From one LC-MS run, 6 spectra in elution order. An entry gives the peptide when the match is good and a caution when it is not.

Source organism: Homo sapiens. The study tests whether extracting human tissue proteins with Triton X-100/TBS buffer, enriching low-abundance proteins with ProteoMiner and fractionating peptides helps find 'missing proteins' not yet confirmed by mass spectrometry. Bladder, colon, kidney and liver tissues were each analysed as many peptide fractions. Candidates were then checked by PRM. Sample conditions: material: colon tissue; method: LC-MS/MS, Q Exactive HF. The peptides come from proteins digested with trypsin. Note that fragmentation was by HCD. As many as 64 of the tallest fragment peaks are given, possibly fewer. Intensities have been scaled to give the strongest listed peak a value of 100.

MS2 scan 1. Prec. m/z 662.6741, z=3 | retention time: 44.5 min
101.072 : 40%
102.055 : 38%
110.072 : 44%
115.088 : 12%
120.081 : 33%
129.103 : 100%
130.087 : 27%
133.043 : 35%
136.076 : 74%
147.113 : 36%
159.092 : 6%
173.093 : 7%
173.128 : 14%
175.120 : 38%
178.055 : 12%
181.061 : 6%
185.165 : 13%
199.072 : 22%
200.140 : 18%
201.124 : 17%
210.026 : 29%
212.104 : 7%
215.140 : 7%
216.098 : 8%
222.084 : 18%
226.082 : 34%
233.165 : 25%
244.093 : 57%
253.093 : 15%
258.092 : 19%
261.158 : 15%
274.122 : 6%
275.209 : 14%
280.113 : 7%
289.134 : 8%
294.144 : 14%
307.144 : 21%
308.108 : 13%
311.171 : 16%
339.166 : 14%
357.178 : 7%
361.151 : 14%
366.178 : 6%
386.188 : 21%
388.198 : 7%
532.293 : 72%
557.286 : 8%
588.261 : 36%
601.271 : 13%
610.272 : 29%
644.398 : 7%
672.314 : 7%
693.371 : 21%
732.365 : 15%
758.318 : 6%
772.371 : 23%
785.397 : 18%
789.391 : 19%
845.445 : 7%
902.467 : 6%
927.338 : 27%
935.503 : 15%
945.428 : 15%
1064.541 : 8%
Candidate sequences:
1. ENLDQLKNQIQEPC(cam)KK isolated at M+1	0.75
2. ENLDQ(deam)LKNQIQEPC(cam)KK	0.05
A deamidated peptide is hard to tell from a heavier isotope of the unmodified one.
Protein match: Interferon-induced helicase C domain-containing protein 1 (IFIH1, Q9BYX4)
Position in protein: 523-538
Species: Homo sapiens
Observed mass: 1985.000 Da (M+1 peak)
Annotation under the best match: 147.113 y1, 275.209 y2, 532.293 y4, 789.391 y6, 244.093 b2, 357.178 b3, 129.103 y1-H2O, 130.087 y1-NH3, 772.371 y6-NH3, 226.082 b2-H2O, 339.166 b3-H2O, 102.055 a1, 216.098 a2, 386.188 int. PC(cam)K, 101.072 immonium Q, 133.043 immonium C(cam)

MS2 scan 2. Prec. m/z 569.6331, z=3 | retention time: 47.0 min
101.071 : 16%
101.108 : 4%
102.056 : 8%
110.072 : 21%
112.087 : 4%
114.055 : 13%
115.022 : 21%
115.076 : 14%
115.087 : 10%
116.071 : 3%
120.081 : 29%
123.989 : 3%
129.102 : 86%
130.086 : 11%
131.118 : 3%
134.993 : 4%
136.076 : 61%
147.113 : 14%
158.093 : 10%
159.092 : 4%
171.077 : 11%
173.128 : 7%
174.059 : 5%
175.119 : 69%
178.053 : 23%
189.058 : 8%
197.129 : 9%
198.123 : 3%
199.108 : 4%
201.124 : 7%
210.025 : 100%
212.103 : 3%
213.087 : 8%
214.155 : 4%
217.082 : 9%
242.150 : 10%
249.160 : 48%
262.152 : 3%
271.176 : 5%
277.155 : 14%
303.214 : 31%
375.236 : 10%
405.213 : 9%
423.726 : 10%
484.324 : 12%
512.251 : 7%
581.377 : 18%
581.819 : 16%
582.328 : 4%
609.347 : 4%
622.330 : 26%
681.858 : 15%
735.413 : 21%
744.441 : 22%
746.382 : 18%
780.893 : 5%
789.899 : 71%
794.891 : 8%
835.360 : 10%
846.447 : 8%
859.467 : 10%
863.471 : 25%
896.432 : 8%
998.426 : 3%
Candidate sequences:
1. KSEAEFRDYPPVLR	0.99
Modified residues: none
Theoretical neutral mass: 1705.8788 Da
Share of listed intensity explained: 36%
Protein match: Transcription elongation factor SPT6 (SUPT6H, Q7KZ85)
Position in protein: 898-911
Species: Homo sapiens
Observed mass: 1705.877 Da
Residues whose order the peaks leave open: A4-E5, F6-R7, P11-L13
Annotation: 175.119 y1, 484.324 y4, 581.377 y5, 744.441 y6, 859.467 y7, 581.819 y9(2+), 681.858 y11(2+), 746.382 y12(2+), 789.899 y13(2+), 158.093 y1-NH3, 271.176 y2-NH3, 780.893 y13-H2O(2+), 198.123 b2-H2O, 199.108 b2-NH3, 101.108 a1, 102.056 immonium E, 112.087 immonium R-NH3, 120.081 immonium F, 136.076 immonium Y

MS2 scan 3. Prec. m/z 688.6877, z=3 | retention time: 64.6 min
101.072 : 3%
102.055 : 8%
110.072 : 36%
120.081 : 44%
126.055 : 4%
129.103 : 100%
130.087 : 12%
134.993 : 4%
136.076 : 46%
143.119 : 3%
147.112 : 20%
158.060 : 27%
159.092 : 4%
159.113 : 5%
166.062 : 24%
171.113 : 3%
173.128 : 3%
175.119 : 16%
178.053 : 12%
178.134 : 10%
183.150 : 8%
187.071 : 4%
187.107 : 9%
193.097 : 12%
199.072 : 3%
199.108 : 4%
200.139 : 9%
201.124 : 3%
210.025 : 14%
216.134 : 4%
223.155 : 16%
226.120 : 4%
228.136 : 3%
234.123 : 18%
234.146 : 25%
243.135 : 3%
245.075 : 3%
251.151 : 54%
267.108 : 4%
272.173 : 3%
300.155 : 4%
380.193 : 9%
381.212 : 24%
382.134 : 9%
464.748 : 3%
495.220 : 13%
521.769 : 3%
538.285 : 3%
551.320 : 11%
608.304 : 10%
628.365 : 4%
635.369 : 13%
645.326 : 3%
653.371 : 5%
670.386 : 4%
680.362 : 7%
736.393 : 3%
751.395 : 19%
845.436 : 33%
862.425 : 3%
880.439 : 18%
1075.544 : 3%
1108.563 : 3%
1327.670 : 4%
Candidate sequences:
1. LHEDLKGYNIEAEGLFSK isolated at M+1	0.90
Modified residues: none
Theoretical neutral mass: 2062.0371 Da
Share of listed intensity explained: 67%
Protein match: AFG1-like ATPase (AFG1L, Q8WV93)
Position in protein: 104-121
Species: Homo sapiens
Observed mass: 2063.041 Da (M+1 peak)
Residues whose order the peaks leave open: L1-H2, G7-I10, G14-L15
Annotation: 147.112 y1, 234.146 y2, 381.212 y3, 551.320 y5, 680.362 y6, 751.395 y7, 880.439 y8, 1327.670 y12, 251.151 b2, 380.193 b3, 495.220 b4, 608.304 b5, 736.393 b6, 129.103 y1-H2O, 130.087 y1-NH3, 216.134 y2-H2O, 862.425 y8-H2O, 223.155 a2, 143.119 int. GL-CO, 171.113 int. GL, 187.071 int. EG, 200.139 int. NI-CO, 228.136 int. NI, 243.135 int. IE, 245.075 int. ED, 267.108 int. HE, 300.155 int. EGL, 382.134 int. HED, 102.055 immonium E, 110.072 immonium H, 120.081 immonium F, 136.076 immonium Y

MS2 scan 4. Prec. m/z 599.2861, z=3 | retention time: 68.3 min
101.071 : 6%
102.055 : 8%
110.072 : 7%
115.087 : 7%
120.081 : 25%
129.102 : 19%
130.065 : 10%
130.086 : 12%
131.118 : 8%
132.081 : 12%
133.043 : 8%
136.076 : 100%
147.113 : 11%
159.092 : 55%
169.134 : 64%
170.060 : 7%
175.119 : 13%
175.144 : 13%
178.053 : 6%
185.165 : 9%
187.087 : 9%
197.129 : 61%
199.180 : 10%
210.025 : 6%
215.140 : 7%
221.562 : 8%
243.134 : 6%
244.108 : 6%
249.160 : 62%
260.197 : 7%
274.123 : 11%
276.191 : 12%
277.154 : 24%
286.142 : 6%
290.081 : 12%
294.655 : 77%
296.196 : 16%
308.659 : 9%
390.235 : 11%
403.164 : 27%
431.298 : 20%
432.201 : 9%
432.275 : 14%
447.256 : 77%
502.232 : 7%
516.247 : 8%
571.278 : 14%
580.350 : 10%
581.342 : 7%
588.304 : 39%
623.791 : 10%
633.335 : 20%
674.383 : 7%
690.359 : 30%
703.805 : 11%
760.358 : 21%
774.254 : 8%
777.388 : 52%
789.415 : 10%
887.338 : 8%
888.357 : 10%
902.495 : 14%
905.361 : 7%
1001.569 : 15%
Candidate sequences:
1. YLLC(cam)ELVSDDPRC(cam)R	0.90
Modified residues: carbamidomethylation on C4 and carbamidomethylation on C13
Theoretical neutral mass: 1794.8393 Da
Share of listed intensity explained: 37%
Protein match: Ribonuclease P/MRP protein subunit POP5 (POP5, Q969H6)
Position in protein: 8-21
Species: Homo sapiens
Observed mass: 1794.836 Da
Residues whose order the peaks leave open: Y1-L2, E5-D10, P11-C13
Annotation: 175.119 y1, 588.304 y4, 294.655 y4(2+), 623.791 y10(2+), 703.805 y11(2+), 760.358 y12(2+), 277.154 b2, 390.235 b3, 571.278 y4-NH3, 286.142 y4-NH3(2+), 888.357 y7-NH3, 249.160 a2, 403.164 int. LC(cam)E, 502.232 int. C(cam)ELV, 516.247 int. LLC(cam)E, 102.055 immonium E, 133.043 immonium C(cam), 136.076 immonium Y

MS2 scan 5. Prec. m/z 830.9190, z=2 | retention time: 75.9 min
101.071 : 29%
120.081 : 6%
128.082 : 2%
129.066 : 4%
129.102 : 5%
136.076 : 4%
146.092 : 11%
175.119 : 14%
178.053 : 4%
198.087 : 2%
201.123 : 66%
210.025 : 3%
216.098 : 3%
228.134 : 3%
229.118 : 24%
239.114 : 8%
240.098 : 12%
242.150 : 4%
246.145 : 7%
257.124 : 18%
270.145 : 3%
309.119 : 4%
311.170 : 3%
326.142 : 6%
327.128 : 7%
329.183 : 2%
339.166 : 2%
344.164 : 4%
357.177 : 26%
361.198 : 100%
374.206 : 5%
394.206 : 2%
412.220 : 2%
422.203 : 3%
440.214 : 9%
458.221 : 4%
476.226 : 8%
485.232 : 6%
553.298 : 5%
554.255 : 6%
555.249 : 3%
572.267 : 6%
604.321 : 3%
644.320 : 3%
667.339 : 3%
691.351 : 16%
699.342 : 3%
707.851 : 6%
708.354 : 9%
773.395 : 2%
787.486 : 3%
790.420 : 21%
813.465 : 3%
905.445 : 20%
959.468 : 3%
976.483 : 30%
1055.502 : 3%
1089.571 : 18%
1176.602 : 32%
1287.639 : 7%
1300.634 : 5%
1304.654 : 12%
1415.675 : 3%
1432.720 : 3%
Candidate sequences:
1. DIQQSLADVSKDWR	0.99
Modified residues: none
Theoretical neutral mass: 1659.8216 Da
Share of listed intensity explained: 79%
Protein match: Exocyst complex component 3 (EXOC3, O60645)
Position in protein: 74-87
Species: Homo sapiens
Observed mass: 1659.823 Da
Residues whose order the peaks leave open: none
Annotation: 175.119 y1, 361.198 y2, 476.226 y3, 604.321 y4, 691.351 y5, 790.420 y6, 905.445 y7, 976.483 y8, 1089.571 y9, 1176.602 y10, 1304.654 y11, 1432.720 y12, 773.395 y13(2+), 229.118 b2, 357.177 b3, 485.232 b4, 572.267 b5, 1300.634 b12, 458.221 y3-H2O, 959.468 y8-NH3, 1287.639 y11-NH3, 644.320 y11-NH3(2+), 1415.675 y12-NH3, 707.851 y12-H2O(2+), 708.354 y12-NH3(2+), 339.166 b3-H2O, 554.255 b5-H2O, 667.339 b6-H2O, 201.123 a2, 329.183 a3, 198.087 int. QS-H2O, 216.098 int. QS, 242.150 int. IQ, 257.124 int. QQ, 101.071 immonium Q

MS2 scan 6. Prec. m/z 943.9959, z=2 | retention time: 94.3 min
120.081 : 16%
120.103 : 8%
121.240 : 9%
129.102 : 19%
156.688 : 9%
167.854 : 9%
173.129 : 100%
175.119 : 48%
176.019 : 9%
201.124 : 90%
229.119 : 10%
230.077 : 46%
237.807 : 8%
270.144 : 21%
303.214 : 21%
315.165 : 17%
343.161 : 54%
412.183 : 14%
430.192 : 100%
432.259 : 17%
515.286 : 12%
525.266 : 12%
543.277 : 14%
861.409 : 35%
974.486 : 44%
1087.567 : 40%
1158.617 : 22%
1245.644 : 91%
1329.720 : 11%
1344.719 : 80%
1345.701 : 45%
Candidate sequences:
1. TVNDIVSALLNAEDEKR	0.99
Modified residues: none
Theoretical neutral mass: 1885.9745 Da
Share of listed intensity explained: 84%
Protein match: Baculoviral IAP repeat-containing protein 2 (BIRC2, Q13490)
Position in protein: 426-442
Species: Homo sapiens
Observed mass: 1885.977 Da
Residues whose order the peaks leave open: T1-V2, N11-D14
Annotation: 175.119 y1, 303.214 y2, 432.259 y3, 861.409 y7, 974.486 y8, 1087.567 y9, 1158.617 y10, 1245.644 y11, 1344.719 y12, 201.124 b2, 315.165 b3, 430.192 b4, 543.277 b5, 412.183 b4-H2O, 525.266 b5-H2O, 173.129 a2, 515.286 a5, 229.119 int. DI, 230.077 int. ND, 343.161 int. NDI